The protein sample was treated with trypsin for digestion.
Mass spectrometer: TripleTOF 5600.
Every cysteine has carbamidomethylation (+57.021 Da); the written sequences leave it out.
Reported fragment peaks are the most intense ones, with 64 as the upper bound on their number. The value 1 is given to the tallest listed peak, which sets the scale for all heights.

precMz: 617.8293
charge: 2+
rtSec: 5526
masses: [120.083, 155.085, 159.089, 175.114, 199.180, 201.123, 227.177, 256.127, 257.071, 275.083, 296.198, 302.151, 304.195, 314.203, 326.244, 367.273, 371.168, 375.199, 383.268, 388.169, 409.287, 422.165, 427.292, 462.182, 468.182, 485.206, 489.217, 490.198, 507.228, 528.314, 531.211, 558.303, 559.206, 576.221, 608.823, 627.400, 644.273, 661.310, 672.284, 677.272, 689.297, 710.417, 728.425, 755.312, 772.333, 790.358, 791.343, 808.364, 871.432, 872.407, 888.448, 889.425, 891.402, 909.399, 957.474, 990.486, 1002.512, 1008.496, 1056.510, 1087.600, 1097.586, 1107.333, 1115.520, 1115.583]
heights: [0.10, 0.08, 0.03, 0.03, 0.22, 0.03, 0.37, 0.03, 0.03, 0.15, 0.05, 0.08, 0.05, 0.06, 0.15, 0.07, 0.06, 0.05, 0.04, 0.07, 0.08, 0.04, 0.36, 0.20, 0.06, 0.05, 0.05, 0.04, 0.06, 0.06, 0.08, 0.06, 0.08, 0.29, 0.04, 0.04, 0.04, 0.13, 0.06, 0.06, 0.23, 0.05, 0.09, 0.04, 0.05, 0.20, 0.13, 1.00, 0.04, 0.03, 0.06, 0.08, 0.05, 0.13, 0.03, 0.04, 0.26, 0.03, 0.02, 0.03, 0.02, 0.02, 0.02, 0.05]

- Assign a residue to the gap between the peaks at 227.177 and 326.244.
  Gap 99.067: valine (V), residue mass 99.068.

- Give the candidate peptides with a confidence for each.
  ILVTPGFCNLT
Estimated confidence: 99%

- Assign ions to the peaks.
  120.083 is imm. F | 199.180 is a2 | 201.123 is internal VT | 227.177 is b2 | 256.127 is internal TPG | 275.083 is internal CN | 302.151 is internal PGF | 326.244 is b3 | 409.287 is b4-H2O | 427.292 is b4 | 462.182 is internal PGFC | 489.217 is y4-H2O | 490.198 is y4-NH3 | 507.228 is y4 | 576.221 is internal PGFCN | 608.823 is p-H2O^2 | 710.417 is b7-H2O | 728.425 is b7 | 790.358 is y7-H2O | 791.343 is y7-NH3 | 808.364 is y7 | 888.448 is b8 | 891.402 is y8-H2O | 909.399 is y8 | 990.486 is y9-H2O | 1002.512 is b9 | 1008.496 is y9 | 1087.600 is a10 | 1097.586 is b10-H2O | 1115.583 is b10

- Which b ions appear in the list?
  b2, b3, b4, b7, b8, b9 and b10.

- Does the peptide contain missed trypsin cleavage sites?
  No missed cleavages.

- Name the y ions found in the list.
  y4, y7, y8 and y9.

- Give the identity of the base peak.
  m/z 808.364 is due to y7, that is, the last 7 residues (PGFCNLT), charge 1+.